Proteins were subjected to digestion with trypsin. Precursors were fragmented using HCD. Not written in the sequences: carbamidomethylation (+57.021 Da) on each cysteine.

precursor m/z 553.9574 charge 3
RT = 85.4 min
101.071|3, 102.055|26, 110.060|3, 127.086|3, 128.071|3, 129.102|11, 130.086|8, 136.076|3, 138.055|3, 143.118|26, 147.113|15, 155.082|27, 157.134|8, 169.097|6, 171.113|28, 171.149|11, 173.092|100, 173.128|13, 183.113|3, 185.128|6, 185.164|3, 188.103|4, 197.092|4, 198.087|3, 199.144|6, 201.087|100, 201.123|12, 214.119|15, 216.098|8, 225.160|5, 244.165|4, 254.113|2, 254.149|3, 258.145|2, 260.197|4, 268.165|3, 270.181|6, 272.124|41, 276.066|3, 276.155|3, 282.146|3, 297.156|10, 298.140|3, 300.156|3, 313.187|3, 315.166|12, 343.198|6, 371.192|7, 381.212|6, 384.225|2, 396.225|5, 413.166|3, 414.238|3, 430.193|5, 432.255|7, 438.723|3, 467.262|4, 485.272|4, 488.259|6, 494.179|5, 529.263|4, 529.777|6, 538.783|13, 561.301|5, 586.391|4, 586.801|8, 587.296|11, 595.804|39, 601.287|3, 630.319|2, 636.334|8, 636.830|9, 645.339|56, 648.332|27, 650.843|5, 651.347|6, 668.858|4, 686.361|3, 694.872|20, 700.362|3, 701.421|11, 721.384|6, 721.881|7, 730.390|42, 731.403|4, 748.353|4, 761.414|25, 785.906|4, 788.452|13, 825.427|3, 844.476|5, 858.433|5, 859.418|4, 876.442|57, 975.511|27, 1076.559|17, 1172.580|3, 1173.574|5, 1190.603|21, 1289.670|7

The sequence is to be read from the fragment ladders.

The precursor m/z of 553.9574 at charge 3+ translates to a neutral mass of 1658.850 Da.

y series, C-terminal residue first, counted from water plus a proton (19.018):
y1 147.113: +128.095 = K
y2 276.155: +129.042 = E
y3 432.255: +156.100 = R
y4 561.301: +129.046 = E
y5 648.332: +87.031 = S
y6 761.414: +113.082 = L/I
y7 876.442: +115.028 = D
y8 975.511: +99.069 = V
y9 1076.559: +101.048 = T
y10 1190.603: +114.044 = N
y11 1289.670: +99.067 = V
Beyond the last y ion, up to the whole peptide (MH+): 370.19 = an unresolved gap

b ladder, starting at 1.007 for a proton, read from the N-terminus:
b2 201.087: +200.080 = a mass that would fit A + E
b3 272.124: +71.037 = A
b4 371.192: +99.068 = V

That gives [gap 200.080]AVVNTVDLSEREK; these steps do not settle the rest. Mass does not tell L from I, so L stands for either.

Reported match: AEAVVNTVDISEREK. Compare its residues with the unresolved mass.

The gap of 200.080 is AE, calculated 200.080.
Whole peptide: calculated 1658.848 Da, measured 1658.850.

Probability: 99%
Ion assignments:
- 147.113: y1
- 276.155: y2
- 432.255: y3
- 561.301: y4
- 648.332: y5
- 761.414: y6
- 381.212: y6^2
- 876.442: y7
- 438.723: y7^2
- 975.511: y8
- 488.259: y8^2
- 1076.559: y9
- 538.783: y9^2
- 1190.603: y10
- 595.804: y10^2
- 1289.670: y11
- 645.339: y11^2
- 694.872: y12^2
- 730.390: y13^2
- 201.087: b2
- 272.124: b3
- 371.192: b4
- 129.102: y1-H2O
- 130.086: y1-NH3
- 258.145: y2-H2O
- 630.319: y5-H2O
- 858.433: y7-H2O
- 859.418: y7-NH3
- 529.777: y9-H2O^2
- 1172.580: y10-H2O
- 1173.574: y10-NH3
- 586.801: y10-H2O^2
- 587.296: y10-NH3^2
- 636.334: y11-H2O^2
- 636.830: y11-NH3^2
- 686.361: y12-NH3^2
- 721.384: y13-H2O^2
- 721.881: y13-NH3^2
- 785.906: y14-H2O^2
- 254.113: b3-H2O
- 173.092: a2
- 343.198: a4
- 143.118: internal AV-CO
- 171.113: internal AV
- 171.149: internal VV-CO
- 173.128: internal TV-CO
- 183.113: internal TV-H2O
- 188.103: internal NT-CO
- 198.087: internal NT-H2O
- 199.144: internal VV
- 201.123: internal TV
- 214.119: internal VN
- 216.098: internal NT
- 270.181: internal AVV
- 282.146: internal EAV-H2O
- 297.156: internal VNT-H2O
- 300.156: internal EAV
- 313.187: internal VVN
- 315.166: internal VNT
- 384.225: internal AVVN
- 430.193: internal NTVD
- 102.055: immonium E